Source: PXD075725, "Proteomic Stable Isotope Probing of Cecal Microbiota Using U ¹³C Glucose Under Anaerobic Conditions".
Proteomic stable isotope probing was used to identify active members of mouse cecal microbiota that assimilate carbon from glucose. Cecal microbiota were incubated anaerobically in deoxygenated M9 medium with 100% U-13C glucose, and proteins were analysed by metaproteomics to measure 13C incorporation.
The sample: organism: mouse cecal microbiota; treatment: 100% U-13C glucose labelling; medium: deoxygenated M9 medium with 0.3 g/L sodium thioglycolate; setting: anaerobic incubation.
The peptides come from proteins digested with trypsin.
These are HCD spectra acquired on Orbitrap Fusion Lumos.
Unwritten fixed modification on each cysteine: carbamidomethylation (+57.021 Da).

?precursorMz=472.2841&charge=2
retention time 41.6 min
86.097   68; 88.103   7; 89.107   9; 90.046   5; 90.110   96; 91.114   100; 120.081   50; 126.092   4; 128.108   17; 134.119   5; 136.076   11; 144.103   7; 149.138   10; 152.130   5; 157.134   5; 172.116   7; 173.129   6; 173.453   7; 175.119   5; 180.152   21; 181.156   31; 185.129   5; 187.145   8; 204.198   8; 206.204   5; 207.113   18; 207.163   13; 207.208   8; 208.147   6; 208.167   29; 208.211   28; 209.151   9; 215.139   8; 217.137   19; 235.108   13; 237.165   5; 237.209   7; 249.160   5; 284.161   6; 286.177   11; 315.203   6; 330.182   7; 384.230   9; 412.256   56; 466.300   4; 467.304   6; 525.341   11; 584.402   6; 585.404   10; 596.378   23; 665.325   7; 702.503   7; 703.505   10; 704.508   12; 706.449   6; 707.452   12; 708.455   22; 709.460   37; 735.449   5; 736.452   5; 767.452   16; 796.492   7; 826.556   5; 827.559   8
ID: FSIALPPAK
Estimated probability: 99%
Modifications: none; Precursor error: -0.2 ppm; Order not shown by the fragments: P7-K9
Peak identities:
* 86.097 = imm(L/I)
* 412.256 = y4
* 120.081 = imm(F)
* 709.460 = y7
* 596.378 = y6
* 207.113 = a2
* 235.108 = b2
* 525.341 = y5
* 796.492 = y8
* 330.182 = b3-H2O
* 315.203 = y3